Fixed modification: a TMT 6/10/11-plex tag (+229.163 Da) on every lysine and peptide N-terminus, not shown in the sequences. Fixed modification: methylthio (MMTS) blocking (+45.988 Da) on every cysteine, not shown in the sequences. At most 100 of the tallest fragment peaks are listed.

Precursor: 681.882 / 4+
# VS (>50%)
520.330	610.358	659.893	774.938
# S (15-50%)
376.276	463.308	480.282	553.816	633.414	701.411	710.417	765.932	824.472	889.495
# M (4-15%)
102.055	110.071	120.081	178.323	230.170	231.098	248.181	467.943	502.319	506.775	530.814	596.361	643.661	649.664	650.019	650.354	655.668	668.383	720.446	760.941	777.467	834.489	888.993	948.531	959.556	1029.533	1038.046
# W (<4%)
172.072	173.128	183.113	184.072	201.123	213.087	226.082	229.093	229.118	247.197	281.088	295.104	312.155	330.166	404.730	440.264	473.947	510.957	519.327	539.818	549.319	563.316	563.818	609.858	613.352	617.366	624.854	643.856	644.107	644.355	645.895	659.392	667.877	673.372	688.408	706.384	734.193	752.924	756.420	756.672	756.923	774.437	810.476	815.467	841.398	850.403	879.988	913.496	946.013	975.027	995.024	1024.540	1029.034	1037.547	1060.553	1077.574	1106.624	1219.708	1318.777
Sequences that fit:
  EKGADFLVTEVENGGSLGSK (highly likely)
Mods: only the fixed ones | Chemical formula: C111[13C]12H201N26[15N]3O39 | Bonds covered: 15 of 19 | From protein: Pyruvate kinase PKM (Pkm, P52480) | Position in protein: 187-206 | Taxon: Mus musculus
Peak annotations: y3 520.330, b7^2 610.358, b8^2 659.893, b10^2 774.938, b9-18^2 701.411, b6^2 553.816, y2 463.308, b10-18^2 765.932, b5^2 480.282, b9^2 710.417, y1 376.276, y4 633.414, b11^2 824.472, b12^2 isotope 889.495, tag ion 230.170, b12^2 888.993, y5 720.446, y7 834.489, y6 777.467, b5 959.556, b16-17^2 1038.046, immonium E 102.055, y8 948.531, y3-18 502.319, int. TE 231.098, immonium F 120.081, int. VT-28 173.128, b7 1219.708, int. VT-18 183.113, b8 1318.777, int. EV 229.118, b16-18^2 1037.547, b6 1106.624, int. VT 201.123, int. NG 172.072, b11-18^2 815.467, y9 1077.574, b13^2 946.013, y9-17 1060.553, int. VTE 330.166, int. TE-18 213.087, b12-18^2 879.988, int. VTE-18 312.155, int. NGG 229.093

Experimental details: The sample was sourced from Mus musculus. Conditions of this sample: strain: C57BL/6J; material: quadriceps muscle; extract: TiO2 phosphopeptide enrichment (acetyl-lysine flow-through); sex: male; mixed groups: young, aged, aged + Corylin, pooled reference. Digestion protease: trypsin. The data come from Orbitrap Fusion Lumos.